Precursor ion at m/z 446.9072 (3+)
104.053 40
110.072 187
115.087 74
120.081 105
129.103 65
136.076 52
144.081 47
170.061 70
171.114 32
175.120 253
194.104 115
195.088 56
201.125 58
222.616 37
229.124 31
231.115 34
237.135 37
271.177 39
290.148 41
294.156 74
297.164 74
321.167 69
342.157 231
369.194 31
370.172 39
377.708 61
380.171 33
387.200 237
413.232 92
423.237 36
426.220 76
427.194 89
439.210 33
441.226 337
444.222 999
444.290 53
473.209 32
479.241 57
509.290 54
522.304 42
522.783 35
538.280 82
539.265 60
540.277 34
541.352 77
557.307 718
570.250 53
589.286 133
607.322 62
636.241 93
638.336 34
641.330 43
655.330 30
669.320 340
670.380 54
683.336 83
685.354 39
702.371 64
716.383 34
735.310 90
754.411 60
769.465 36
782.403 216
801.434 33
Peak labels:
175.12: y1
290.15: y2
387.20: y3
194.10: y3++
444.22: y4
222.62: y4++
557.31: y5
801.43: y7
342.16: b3
441.23: b4
538.28: b5
669.32: b6
782.40: b7
369.19: y3-H2O
370.17: y3-NH3
427.19: y4-NH3
540.28: y5-NH3
413.23: a4
641.33: a6
754.41: a7
171.11: int. LG
195.09: int. GH
237.14: int. HV
294.16: int. GHV
104.05: imm(M)
110.07: imm(H)
120.08: imm(F)
Rank 1: FGHVPMILGPDR (confident)
Modifications: none
Calculated mass: 1337.6914 Da
Precursor error: +6.2 ppm
Intensity explained: 69%
Bonds covered: 9 of 11
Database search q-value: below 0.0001
Source protein: Glutamate--tRNA ligase (gltX, Q728Q1)
Protein's organism: Nitratidesulfovibrio vulgaris
Neutral mass: 1337.700 Da

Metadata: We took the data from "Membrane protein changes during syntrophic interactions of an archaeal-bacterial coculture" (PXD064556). The study's record names Nitratidesulfovibrio vulgaris str. Hildenborough and Methanococcus maripaludis S2. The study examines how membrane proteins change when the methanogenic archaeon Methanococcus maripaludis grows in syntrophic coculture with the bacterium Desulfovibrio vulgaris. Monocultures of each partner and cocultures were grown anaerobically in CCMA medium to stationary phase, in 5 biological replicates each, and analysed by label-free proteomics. Conditions of this sample: material: whole cells; medium: CCMA medium, anaerobic, 37 °C; time: stationary phase. Enzyme: trypsin. Recorded with HCD fragmentation (instrument: Orbitrap Exploris 480).